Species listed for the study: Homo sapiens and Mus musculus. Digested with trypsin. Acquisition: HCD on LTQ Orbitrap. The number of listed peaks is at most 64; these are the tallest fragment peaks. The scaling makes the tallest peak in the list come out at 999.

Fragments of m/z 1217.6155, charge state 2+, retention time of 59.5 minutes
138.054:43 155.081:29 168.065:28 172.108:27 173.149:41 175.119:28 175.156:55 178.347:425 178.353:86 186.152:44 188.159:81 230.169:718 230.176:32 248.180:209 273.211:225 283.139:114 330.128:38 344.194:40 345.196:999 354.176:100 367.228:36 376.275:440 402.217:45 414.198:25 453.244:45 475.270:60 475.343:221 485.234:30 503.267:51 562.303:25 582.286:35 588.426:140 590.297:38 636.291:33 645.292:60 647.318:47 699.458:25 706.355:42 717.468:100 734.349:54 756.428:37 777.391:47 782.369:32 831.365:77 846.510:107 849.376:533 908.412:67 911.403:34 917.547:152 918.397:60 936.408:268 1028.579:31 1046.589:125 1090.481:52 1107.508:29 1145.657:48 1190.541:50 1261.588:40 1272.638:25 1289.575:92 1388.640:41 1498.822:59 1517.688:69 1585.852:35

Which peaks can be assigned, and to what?
y1 = 376.28 | y2 = 475.34 | y3 = 588.43 | y4 = 717.47 | y5 = 846.51 | y6 = 917.55 | y7 = 1046.59 | y8 = 1145.66 | y12 = 1498.82 | y13 = 1585.85 | b1 = 345.20 | b2 = 402.22 | b3 = 503.27 | b4 = 590.30 | b5 = 647.32 | b6 = 734.35 | b7 = 849.38 | b8 = 936.41 | b10 = 1090.48 | b12 = 1289.58 | b13 = 1388.64 | b14 = 1517.69 | y4-H2O = 699.46 | y7-H2O = 1028.58 | b7-H2O = 831.37 | b8-H2O = 918.40 | a3 = 475.27 | a4 = 562.30 | a6 = 706.36 | a8 = 908.41 | a12 = 1261.59 | internal-PG = 155.08 | internal-PGQ = 283.14 | internal-EAE = 330.13 | internal-PGQA = 354.18 | internal-PGQAV = 453.24 | internal-PGQAVE = 582.29 | tag ion = 230.17

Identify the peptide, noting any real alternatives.
* [TMT6plex]-N[Deamidated]GTSGSDSPGQAVEAEEIVK[TMT6plex] | 99%

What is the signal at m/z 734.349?
The ion b6 gives the peak at m/z 734.349; it corresponds to the first 6 residues (NGTSGS), charge 1+.

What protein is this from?
CTD small phosphatase-like protein 2 (CTDSPL2, Q05D32, Homo sapiens), residues 158 to 177 (shared; other genes: 1).